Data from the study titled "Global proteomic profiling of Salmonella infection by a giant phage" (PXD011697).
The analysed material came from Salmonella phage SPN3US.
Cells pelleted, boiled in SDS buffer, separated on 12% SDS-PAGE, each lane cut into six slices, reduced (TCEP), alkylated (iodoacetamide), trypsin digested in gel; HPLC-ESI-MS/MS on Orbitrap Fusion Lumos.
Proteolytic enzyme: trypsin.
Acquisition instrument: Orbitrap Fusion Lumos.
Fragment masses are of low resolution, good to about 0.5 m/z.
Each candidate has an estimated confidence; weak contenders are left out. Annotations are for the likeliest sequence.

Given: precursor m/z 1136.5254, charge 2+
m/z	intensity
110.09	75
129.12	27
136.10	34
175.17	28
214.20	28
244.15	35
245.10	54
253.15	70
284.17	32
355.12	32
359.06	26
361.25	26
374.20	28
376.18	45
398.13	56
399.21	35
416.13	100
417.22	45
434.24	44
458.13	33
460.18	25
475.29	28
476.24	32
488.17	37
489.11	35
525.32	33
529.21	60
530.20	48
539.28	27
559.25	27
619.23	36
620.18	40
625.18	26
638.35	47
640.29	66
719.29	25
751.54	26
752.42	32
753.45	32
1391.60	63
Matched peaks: none made
Hits: unassigned
Neutral mass: 2271.036 Da